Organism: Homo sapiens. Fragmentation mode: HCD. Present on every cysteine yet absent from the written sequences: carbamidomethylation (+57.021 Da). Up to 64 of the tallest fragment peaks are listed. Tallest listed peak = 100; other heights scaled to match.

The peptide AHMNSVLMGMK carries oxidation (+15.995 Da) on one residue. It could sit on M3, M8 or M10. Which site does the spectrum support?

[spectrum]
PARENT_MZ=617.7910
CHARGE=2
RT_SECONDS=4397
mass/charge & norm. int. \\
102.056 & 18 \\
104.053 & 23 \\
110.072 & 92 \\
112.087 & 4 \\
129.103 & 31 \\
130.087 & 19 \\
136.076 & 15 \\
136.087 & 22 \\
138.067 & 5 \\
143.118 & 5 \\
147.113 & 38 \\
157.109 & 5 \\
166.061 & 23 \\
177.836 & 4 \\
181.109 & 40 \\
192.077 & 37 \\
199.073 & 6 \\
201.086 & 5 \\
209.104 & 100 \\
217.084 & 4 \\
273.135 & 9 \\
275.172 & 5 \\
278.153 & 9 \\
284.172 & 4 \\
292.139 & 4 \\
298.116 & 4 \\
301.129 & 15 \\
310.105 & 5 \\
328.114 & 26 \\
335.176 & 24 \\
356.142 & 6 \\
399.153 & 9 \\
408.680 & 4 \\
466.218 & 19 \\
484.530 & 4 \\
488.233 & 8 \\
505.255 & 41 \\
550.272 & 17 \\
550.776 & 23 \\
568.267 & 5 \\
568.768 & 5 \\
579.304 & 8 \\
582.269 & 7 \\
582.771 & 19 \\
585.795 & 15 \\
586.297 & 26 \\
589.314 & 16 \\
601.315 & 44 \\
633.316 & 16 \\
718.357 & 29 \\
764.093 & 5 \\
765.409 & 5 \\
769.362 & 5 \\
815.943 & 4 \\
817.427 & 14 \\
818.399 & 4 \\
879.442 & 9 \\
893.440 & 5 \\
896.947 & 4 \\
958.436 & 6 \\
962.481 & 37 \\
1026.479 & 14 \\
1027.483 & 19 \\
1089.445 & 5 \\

The ions y4 at 466.218, y5 at 579.304 and y8 at 879.442 fit M3 and not M8. The observation of y3 at 335.176, y4 at 466.218 and y8 at 879.442 is consistent with M3 and inconsistent with M10. AHM[Oxidation]NSVLMGMK, modified at M3.

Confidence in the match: 0.99
Peaks accounted for:
147.113 y1
278.153 y2
335.176 y3
466.218 y4
579.304 y5
765.409 y7
879.442 y8
1026.479 y9
582.269 y10 2+
209.104 b2
356.142 b3
769.362 b7
129.103 y1-H2O
130.087 y1-NH3
962.481 y9-CH4SO
550.272 y10-CH4SO 2+
292.139 b3-CH4SO
181.109 a2
585.795 precursor-CH4SO 2+
104.053 immonium M
110.072 immonium H